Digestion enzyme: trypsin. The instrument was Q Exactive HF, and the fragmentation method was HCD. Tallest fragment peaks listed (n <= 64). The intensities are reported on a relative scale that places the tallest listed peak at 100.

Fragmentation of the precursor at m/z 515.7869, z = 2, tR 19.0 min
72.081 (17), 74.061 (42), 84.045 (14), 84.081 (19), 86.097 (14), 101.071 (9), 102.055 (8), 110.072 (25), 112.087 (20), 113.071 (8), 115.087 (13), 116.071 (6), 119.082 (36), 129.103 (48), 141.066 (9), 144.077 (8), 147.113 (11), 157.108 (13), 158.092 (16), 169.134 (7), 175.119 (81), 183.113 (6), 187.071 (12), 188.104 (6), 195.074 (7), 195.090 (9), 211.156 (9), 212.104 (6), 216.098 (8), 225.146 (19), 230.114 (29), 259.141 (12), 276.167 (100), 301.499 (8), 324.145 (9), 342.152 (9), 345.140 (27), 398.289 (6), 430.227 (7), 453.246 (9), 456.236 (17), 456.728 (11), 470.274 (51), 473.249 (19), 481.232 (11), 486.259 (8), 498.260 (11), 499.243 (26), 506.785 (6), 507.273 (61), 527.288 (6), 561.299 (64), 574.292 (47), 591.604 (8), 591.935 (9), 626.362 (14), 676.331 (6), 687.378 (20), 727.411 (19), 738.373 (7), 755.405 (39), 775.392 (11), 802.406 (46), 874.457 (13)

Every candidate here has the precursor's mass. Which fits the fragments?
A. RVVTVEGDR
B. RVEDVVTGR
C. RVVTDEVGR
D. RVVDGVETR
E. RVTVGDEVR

Option: D; peptide: RVVDGVETR.

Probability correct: 0.99
Peaks accounted for:
- Imm-V, 72.081
- Imm-T, 74.061
- Imm-E-H2O, 84.045
- Imm-E, 102.055
- Imm-R-NH3, 112.087
- y1-H2O, 157.108
- y1-NH3, 158.092
- y1, 175.119
- y2-NH3, 259.141
- y2, 276.167
- b4-NH3, 453.246
- b4, 470.274
- p-H2O++, 506.785
- p-NH3++, 507.273
- b5, 527.288
- y5, 561.299
- b6, 626.362
- y6, 676.331
- a7, 727.411
- b7-NH3, 738.373
- b7, 755.405
- y7, 775.392
- y8, 874.457
Probably co-isolated: TQDITGSGPR [z=2] - b2 230.114, b3 345.140, y5 473.249, y6 574.292, y7 687.378, y8 802.406